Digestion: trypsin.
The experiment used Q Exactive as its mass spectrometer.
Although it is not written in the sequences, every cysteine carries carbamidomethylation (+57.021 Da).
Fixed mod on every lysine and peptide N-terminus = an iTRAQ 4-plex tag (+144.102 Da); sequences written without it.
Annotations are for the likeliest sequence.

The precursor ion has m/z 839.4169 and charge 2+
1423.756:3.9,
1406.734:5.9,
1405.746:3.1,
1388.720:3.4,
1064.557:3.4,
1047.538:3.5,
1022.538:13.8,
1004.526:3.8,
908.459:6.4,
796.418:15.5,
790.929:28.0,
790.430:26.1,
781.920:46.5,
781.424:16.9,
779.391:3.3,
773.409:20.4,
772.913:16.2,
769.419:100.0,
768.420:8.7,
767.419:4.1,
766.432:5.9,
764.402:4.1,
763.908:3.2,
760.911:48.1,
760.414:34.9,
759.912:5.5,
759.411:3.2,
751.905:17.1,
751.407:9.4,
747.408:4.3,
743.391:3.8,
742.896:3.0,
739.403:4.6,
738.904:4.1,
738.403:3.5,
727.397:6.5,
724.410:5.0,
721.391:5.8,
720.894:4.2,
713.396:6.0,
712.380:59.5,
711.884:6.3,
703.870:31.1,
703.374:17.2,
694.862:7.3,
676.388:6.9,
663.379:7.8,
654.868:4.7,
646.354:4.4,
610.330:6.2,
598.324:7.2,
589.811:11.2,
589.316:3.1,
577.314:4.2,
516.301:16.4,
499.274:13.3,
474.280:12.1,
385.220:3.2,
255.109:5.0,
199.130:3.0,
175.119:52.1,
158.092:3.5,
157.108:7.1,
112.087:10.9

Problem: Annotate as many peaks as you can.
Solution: [(175.119, "y1 +R"), (516.301, "b4"), (727.397, "b6 +PN"), (694.862, "b11^2+"), (157.108, "y1-H2O"), (158.092, "y1-NH3"), (385.220, "y3-H2O"), (766.432, "y6-H2O"), (767.419, "y6-NH3"), (1064.557, "y9-H3PO4"), (499.274, "b4-NH3"), (796.418, "b7-H3PO4"), (589.316, "b10-H3PO4^2+"), (1405.746, "b12-H3PO4"), (703.374, "b12-H3PO4^2+"), (790.430, "precursor-H3PO4^2+"), (610.330, "internal PQRLD"), (112.087, "immonium R-NH3"), (790.929, "precursor-H3PO4^2+ isotope")]

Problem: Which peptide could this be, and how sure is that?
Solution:
1. GTGRPNS[Phospho]PQRLDR, 99%

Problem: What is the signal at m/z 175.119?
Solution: The peak at m/z 175.119 belongs to y1, i.e. the last residue (R), charge 1+.